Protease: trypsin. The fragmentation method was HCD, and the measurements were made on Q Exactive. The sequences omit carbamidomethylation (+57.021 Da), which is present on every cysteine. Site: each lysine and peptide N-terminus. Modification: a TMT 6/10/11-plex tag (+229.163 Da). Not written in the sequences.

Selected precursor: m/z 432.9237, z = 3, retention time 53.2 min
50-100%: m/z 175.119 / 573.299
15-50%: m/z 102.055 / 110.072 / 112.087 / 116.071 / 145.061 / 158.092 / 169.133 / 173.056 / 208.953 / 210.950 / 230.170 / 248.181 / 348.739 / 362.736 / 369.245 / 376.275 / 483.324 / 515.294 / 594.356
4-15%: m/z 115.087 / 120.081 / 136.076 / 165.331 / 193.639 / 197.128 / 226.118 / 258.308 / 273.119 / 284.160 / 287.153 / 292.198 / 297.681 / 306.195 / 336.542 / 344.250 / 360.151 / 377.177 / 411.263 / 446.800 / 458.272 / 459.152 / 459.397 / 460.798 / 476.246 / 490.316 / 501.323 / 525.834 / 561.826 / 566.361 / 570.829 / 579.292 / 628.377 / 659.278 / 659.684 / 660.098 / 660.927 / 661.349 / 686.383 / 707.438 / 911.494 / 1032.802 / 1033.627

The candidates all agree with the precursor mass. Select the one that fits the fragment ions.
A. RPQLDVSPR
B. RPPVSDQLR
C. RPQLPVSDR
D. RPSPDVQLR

C, namely RPQLPVSDR. Counting the matched b and y ions gives 11 for A, 5 for B, 14 for C and 5 for D.

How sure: 99%
Fragment matches: 175.119 (y1); 573.299 (y5); 230.170 (cleaved tag); 594.356 (b3-NH3); 483.324 (b2); 158.092 (y1-NH3); 362.736 (b4(2+)); 112.087 (imm R-NH3); 411.263 (b5(2+)); 561.826 (b8(2+)); 476.246 (y4); 377.177 (y3); 287.153 (y5(2+)); 707.438 (b4-NH3); 911.494 (y8); 460.798 (b6(2+)); 306.195 (b3(2+)); 193.639 (b1(2+)); 284.160 (int PVS); 686.383 (y6); 360.151 (y3-NH3); 297.681 (b3-NH3(2+)); 273.119 (y2-NH3)